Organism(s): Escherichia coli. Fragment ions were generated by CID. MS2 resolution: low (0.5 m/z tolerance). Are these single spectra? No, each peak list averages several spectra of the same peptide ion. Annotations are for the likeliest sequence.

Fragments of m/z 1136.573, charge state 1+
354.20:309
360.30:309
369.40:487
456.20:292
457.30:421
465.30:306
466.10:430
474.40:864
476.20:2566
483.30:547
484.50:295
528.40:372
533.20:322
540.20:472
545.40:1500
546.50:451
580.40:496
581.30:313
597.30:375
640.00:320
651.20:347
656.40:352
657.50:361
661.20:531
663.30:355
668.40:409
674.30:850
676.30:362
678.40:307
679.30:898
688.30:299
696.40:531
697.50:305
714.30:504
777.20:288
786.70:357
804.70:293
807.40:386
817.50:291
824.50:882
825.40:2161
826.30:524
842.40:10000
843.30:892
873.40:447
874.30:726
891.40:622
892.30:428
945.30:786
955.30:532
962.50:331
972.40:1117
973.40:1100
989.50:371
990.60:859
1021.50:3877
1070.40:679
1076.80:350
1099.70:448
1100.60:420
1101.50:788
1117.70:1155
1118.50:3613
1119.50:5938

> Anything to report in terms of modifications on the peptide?
No, none to report.

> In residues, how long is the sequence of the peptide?
11 residues in total.

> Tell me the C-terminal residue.
K, lysine.

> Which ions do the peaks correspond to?
y5 at 474.40, y6 +A at 545.40, y7 +E at 674.30, y9 +PA at 842.40, b10 at 990.60, y9-H2O at 824.50, y9-NH3 at 825.40, b10-H2O at 972.40, p-H2O at 1118.50, p-NH3 at 1119.50, y6 isotope at 546.50, y9-NH3 isotope at 826.30, y9 isotope at 843.30

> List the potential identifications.
FFPAEANGGVK (0.99)